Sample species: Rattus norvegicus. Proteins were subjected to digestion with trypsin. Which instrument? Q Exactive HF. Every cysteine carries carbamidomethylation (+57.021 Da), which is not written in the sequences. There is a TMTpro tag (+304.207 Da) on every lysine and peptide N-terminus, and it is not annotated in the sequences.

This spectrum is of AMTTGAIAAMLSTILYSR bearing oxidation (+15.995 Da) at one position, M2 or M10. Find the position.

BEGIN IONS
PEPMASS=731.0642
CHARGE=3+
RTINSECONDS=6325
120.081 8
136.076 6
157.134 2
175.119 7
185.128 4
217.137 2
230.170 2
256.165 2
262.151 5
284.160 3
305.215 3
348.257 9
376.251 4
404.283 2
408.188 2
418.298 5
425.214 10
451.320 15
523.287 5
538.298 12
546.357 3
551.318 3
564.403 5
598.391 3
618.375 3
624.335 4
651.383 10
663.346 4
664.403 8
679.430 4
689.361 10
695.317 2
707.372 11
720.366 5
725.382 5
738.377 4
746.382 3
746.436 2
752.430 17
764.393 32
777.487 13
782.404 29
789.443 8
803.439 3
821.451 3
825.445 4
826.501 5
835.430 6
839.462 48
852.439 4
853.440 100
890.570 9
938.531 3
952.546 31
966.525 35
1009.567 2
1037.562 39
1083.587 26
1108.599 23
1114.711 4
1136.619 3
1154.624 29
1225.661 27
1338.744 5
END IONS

The fragment evidence, b6 at 853.440, b7 at 966.525 and b8 at 1037.562, agrees with M2 but not with M10. The location is M2: AM(+15.99)TTGAIAAMLSTILYSR.

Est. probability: 99%
Annotated peaks: 136.076 -> immonium Y, 157.134 -> AI-CO internal, 175.119 -> y1, 185.128 -> AI internal, 256.165 -> AIA internal, 262.151 -> y2, 305.215 -> tag ion, 348.257 -> a1, 376.251 -> b1, 408.188 -> y3-NH3, 425.214 -> y3, 523.287 -> b2, 538.298 -> y4, 624.335 -> b3, 651.383 -> y5, 707.372 -> b4-H2O, 725.382 -> b4, 752.430 -> y6, 764.393 -> b5-H2O, 782.404 -> b5, 789.443 -> b6-CH4SO, 821.451 -> y7-H2O, 825.445 -> a6, 835.430 -> b6-H2O, 839.462 -> y7, 853.440 -> b6, 938.531 -> a7, 952.546 -> y8, 966.525 -> b7, 1009.567 -> a8, 1037.562 -> b8, 1083.587 -> y9, 1108.599 -> b9, 1136.619 -> y10-H2O, 1154.624 -> y10, 1225.661 -> y11, 1338.744 -> y12